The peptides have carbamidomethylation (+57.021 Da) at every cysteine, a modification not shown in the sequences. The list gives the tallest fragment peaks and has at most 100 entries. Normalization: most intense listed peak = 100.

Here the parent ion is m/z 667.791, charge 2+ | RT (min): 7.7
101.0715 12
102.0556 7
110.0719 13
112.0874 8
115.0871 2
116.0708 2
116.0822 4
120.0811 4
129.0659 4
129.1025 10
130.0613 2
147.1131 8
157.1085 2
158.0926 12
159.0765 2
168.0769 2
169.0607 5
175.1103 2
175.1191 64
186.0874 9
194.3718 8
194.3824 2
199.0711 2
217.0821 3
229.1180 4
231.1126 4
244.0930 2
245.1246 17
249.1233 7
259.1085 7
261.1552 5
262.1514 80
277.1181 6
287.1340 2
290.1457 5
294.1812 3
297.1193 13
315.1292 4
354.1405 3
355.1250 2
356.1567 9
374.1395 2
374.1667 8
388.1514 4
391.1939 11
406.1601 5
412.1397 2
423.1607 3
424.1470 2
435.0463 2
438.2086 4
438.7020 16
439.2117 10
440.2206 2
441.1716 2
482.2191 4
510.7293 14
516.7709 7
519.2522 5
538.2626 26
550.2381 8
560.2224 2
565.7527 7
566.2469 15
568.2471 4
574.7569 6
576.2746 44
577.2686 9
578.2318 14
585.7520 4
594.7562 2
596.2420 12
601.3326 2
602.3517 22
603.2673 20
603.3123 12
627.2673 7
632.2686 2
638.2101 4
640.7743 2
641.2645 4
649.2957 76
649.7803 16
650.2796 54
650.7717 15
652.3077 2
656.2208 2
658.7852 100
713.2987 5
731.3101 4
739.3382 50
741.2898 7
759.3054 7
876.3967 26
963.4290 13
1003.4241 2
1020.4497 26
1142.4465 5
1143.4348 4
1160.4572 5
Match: Q(+0.98)GQGSHYGQTDR - leaning; QGQ(+0.98)GSHYGQTDR - doubtful
These differ only in where the modification sits.
Protein match: Repetin (RPTN, Q6XPR3)
Position in protein: 421-432
Taxon: Homo sapiens
Precursor neutral mass: 1333.567 Da
Fragment assignments for the leading candidate: 101.0715 imm(Q) | 102.0556 a1 | 110.0719 imm(H) | 112.0874 imm(R-NH3) | 157.1085 y1-H2O | 158.0926 y1-NH3 | 159.0765 a2 | 169.0607 b2-H2O | 175.1191 y1 | 186.0874 GQ internal | 199.0711 TD-H2O internal | 217.0821 TD internal | 287.1340 a3 | 290.1457 y2 | 297.1193 b3-H2O | 315.1292 b3 | 354.1405 b4-H2O | 355.1250 b4-NH3 | 374.1667 y3-NH3 | 391.1939 y3 | 438.7020 y7 2+ | 441.1716 b5-H2O | 482.2191 y8 2+ | 510.7293 y9 2+ | 519.2522 y4 | 565.7527 y10-H2O 2+ | 566.2469 y10-NH3 2+ | 568.2471 a6 | 574.7569 y10 2+ | 576.2746 y5 | 578.2318 b6-H2O | 594.7562 y11-NH3 2+ | 596.2420 b6 | 603.2673 y11 2+ | 658.7852 parent-H2O 2+ | 731.3101 a7 | 739.3382 y6 | 741.2898 b7-H2O | 759.3054 b7 | 876.3967 y7 | 963.4290 y8 | 1003.4241 y9-NH3 | 1020.4497 y9 | 1142.4465 b11-H2O | 1143.4348 b11-NH3 | 1160.4572 b11

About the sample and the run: The sample comes from Homo sapiens. Experimental condition: material: saliva; clinical group: healthy; fraction: 1. Proteins were subjected to digestion with trypsin. Precursor fragmentation: HCD.